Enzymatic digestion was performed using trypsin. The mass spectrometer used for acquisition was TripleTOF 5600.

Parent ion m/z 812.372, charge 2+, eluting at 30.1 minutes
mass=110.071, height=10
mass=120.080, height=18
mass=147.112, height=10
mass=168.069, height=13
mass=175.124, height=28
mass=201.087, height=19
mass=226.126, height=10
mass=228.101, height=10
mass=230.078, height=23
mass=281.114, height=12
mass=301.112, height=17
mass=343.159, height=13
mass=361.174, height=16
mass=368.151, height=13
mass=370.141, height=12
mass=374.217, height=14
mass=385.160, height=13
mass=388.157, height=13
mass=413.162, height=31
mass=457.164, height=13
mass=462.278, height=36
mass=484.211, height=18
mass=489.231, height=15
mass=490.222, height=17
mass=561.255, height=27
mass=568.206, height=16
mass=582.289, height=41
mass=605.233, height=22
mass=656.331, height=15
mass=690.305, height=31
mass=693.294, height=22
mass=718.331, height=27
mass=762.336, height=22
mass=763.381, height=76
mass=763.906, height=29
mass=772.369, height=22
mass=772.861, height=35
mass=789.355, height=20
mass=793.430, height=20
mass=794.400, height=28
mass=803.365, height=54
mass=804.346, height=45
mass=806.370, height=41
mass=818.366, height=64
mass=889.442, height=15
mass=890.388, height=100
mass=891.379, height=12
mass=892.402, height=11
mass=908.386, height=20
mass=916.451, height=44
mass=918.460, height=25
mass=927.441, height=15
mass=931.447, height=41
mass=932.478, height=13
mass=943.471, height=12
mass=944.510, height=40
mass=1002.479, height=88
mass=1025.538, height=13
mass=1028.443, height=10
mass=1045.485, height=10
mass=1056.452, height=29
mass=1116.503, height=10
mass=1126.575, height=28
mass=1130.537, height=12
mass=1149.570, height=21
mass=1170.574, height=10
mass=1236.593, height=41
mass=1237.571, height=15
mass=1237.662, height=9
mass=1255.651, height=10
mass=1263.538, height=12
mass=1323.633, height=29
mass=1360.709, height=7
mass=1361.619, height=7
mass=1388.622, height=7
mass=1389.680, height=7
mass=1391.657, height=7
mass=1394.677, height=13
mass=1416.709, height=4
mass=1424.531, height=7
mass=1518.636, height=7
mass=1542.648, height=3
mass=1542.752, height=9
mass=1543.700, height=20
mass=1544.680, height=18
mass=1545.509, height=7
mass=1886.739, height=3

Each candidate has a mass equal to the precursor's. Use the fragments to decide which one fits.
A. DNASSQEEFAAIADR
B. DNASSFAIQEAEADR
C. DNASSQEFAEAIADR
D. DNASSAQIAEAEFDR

B.

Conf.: fairly high
Peaks accounted for:
1002.48: y9
818.37: y7
803.37: p-H2O(2+)
931.45: y8
1236.59: y11
806.37: b8
690.31: y6
1323.63: y12
561.26: y5
230.08: b2
693.29: b7
1149.57: y10
789.36: b8-NH3
120.08: imm(F)
490.22: y4
301.11: b3
457.16: b5-H2O
1394.68: y13
1263.54: b12
370.14: b4-H2O
1116.50: b11-H2O